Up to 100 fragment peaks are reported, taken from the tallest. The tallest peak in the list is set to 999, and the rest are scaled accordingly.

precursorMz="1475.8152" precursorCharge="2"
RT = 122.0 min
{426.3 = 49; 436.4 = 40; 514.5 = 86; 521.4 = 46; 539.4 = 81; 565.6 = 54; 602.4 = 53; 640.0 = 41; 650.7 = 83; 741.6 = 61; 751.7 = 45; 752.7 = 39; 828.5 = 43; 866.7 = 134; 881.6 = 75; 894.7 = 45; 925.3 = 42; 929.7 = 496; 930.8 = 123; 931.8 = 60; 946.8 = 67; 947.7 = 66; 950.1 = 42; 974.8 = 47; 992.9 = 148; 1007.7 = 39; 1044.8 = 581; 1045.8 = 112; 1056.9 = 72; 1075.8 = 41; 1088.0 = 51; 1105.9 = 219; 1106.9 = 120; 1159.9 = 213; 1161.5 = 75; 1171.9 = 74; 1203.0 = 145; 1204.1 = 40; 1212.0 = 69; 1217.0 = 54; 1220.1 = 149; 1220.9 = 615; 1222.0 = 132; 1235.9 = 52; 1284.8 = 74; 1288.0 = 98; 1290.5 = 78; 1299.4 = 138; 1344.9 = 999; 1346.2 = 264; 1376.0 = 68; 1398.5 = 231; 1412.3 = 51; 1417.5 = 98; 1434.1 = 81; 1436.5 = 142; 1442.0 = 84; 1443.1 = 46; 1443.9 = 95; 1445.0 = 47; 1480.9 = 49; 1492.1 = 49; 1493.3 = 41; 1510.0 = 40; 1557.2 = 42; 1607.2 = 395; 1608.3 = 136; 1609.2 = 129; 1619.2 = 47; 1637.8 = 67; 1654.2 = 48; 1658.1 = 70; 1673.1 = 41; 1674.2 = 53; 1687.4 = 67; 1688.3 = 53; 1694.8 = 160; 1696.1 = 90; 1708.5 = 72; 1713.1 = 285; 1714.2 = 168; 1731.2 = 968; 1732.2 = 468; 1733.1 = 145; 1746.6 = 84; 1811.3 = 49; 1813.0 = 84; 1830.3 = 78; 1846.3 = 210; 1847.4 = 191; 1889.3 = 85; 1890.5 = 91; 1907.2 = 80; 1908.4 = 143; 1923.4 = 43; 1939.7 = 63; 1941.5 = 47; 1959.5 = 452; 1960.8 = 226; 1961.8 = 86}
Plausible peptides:
- VGPTPLSKLVIDGTLDGKDDTSNILILR (90%)
PTMs: none
Calculated monoisotopic mass: 2949.6387 Da
Precursor error: -7.7 ppm
Bonds covered: 13 of 27
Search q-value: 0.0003
Fragment assignments:
m/z 514.5: y4
m/z 565.6: b6
m/z 741.6: y6
m/z 929.7: y8
m/z 930.8: y8 isotope
m/z 974.8: b10-18
m/z 992.9: b10
m/z 1044.8: y9
m/z 1045.8: y9 isotope
m/z 1088.0: b11-18
m/z 1105.9: b11
m/z 1106.9: b11 isotope
m/z 1159.9: y10
m/z 1203.0: b12-18
m/z 1220.9: b12
m/z 1222.0: b12 isotope
m/z 1288.0: y11
m/z 1344.9: y12
m/z 1417.5: y27-18^2
m/z 1442.0: y13-18
m/z 1492.1: b15
m/z 1493.3: b15 isotope
m/z 1607.2: b16
m/z 1608.3: b16 isotope
m/z 1674.2: y15
m/z 1713.1: y16-18
m/z 1714.2: y16-18 isotope
m/z 1731.2: y16
m/z 1732.2: y16 isotope
m/z 1846.3: y17
m/z 1847.4: y17 isotope
m/z 1889.3: b19-18
m/z 1890.5: b19-18 isotope
m/z 1907.2: b19
m/z 1959.5: y18

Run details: Organism(s): Haloferax volcanii. Sample conditions: material: cytoplasmic extract, nickel affinity eluate; extract: His6-tag co-affinity isolation, tryptic digest. Proteins were cut into peptides with trypsin. The spectra come from LTQ Orbitrap Velos, and fragmentation was by CID. MS2 resolution: low (0.5 m/z tolerance).